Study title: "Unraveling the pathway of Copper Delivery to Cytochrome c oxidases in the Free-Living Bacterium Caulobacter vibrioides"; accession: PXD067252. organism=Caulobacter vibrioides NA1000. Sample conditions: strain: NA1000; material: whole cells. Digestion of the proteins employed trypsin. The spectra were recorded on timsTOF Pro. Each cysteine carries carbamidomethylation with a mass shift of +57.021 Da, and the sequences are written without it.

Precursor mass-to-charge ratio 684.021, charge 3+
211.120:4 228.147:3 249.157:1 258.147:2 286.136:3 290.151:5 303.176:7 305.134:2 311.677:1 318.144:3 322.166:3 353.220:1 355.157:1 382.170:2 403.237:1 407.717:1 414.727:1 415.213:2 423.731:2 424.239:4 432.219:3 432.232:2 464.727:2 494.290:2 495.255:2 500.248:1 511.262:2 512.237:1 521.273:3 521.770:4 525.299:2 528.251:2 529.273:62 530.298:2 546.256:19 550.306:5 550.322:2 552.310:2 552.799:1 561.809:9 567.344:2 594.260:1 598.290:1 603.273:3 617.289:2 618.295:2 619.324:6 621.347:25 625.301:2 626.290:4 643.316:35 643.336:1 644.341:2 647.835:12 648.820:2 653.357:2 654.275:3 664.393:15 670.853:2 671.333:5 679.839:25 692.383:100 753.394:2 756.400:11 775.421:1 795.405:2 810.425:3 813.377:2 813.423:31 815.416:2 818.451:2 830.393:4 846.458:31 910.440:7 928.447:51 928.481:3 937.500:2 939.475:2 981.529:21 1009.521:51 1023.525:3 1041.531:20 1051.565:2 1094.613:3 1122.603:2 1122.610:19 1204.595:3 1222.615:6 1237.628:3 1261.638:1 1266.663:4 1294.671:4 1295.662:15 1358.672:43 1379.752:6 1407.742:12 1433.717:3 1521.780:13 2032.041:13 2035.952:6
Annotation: y2 at 303.176, y3 at 432.219, y4 at 529.273, y5 at 643.316, y5 2+ at 322.166, y6 at 756.400, y7 at 813.423, y8 at 928.447, y8 2+ at 464.727, y9 at 1041.531, y9 2+ at 521.273, y10 at 1204.595, y12 at 1358.672, y12 2+ at 679.839, b2 at 228.147, b6 at 550.306, b7 at 621.347, b8 at 692.383, b10 at 846.458, b10 2+ at 423.731, b11 at 1009.521, b12 at 1122.603, b12 2+ at 561.809, b13 at 1237.628, b13 2+ at 619.324, b14 at 1294.671, b14 2+ at 647.835, b15 at 1407.742, b16 at 1521.780, y4-H2O at 511.262, y5-H2O at 625.301, y5-NH3 at 626.290, y7-H2O at 795.405, y8-H2O at 910.440, y9-H2O at 1023.525, y12-NH3 2+ at 671.333, b2-NH3 at 211.120, b10-H2O 2+ at 414.727, b10-NH3 2+ at 415.213, b12-H2O 2+ at 552.799, a8 at 664.393, a11 at 981.529, a12 at 1094.613, a14 at 1266.663, a15 at 1379.752, internal-PGY at 318.144, internal-PGYLD at 546.256
Matches:
#1 ARPPAGAAPGYLDGLNPEQR: 99%
Elemental formula: C89H140N28O28; Calculated mass: 2049.0392 Da; Share of listed intensity explained: 81%; Cleavages seen: 13 of 19; Organism: Caulobacter vibrioides; Measured neutral mass: 2049.041 Da; Stretches of unproven order: A1-R2, P3-G6, P9-G10, Q19-R20